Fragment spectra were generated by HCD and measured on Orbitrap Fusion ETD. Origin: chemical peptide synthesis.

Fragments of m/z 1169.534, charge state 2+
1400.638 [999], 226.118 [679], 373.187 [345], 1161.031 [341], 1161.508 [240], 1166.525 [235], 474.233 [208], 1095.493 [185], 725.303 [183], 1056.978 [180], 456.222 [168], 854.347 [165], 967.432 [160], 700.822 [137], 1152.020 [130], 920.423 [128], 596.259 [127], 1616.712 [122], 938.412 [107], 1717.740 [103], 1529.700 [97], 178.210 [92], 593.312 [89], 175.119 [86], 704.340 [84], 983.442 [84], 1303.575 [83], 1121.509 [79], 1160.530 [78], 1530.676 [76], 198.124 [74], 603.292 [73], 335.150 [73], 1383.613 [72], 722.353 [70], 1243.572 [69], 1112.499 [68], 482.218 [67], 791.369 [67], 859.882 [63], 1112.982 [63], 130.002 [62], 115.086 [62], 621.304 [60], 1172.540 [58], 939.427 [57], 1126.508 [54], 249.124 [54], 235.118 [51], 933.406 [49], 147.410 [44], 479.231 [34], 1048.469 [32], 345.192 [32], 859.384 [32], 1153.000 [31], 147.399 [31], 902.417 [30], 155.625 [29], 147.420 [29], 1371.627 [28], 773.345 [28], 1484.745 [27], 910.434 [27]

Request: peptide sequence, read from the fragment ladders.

The 2+ precursor at m/z 1169.534 corresponds to a neutral mass of 2337.053 Da.

The y series goes from the C-terminus, and its starting value is water plus a proton (19.018):
y1 175.119: +156.101 = R
y2 335.150: +160.031 = C(+57.02)
y3 482.218: +147.068 = F
y4 596.259: +114.041 = N
y5 725.303: +129.044 = E
y6 854.347: +129.044 = E
y7 967.432: +113.085 = L/I
y8 1095.493: +128.061 = Q
y9 1166.525: +71.032 = A
y10 1303.575: +137.050 = H
y11 1400.638: +97.063 = P
y13 1616.712: +216.074 = maybe D + T, or E + S; order not shown
Going from the last y ion to the whole peptide (MH+): 721.35 = a stretch of undetermined residues

b ions in order from the N-terminus, measured from a proton (1.007):
b2 226.118: +225.111 = maybe P + Q; order not shown
b3 373.187: +147.069 = F
b4 474.233: +101.046 = T
b5 621.304: +147.071 = F
b6 722.353: +101.049 = T
b 1172.540: +450.187 = a stretch of undetermined residues
b 1243.572: +71.032 = A
b 1371.627: +128.055 = Q

That gives (225.111 Da)FTFT(216.074 Da)PHAQLEENFC[Carbamidomethyl]R; these steps do not settle the rest. L is written for L/I.

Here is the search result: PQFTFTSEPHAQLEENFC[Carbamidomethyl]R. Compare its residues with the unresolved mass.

Gap 225.111 -> PQ (225.111)
Gap 216.074 -> SE (216.075)
Whole peptide: calculated 2337.048 Da, measured 2337.053.

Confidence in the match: 99%
Marked peaks:
175.119,y1
335.150,y2
482.218,y3
596.259,y4
725.303,y5
854.347,y6
967.432,y7
1095.493,y8
1166.525,y9
1303.575,y10
1400.638,y11
700.822,y11++
1616.712,y13
859.384,y14++
983.442,y16++
1056.978,y17++
226.118,b2
373.187,b3
474.233,b4
621.304,b5
722.353,b6
1172.540,b10
1243.572,b11
1371.627,b12
1383.613,y11-NH3
1048.469,y17-NH3++
1112.499,y18-NH3++
456.222,b4-H2O
603.292,b5-H2O
704.340,b6-H2O
791.369,b7-H2O
920.423,b8-H2O
198.124,a2
345.192,a3
593.312,a5
1160.530,precursor-H2O++
235.118,int PH
249.124,int FT
859.882,y14++ iso1
1112.982,y18-NH3++ iso1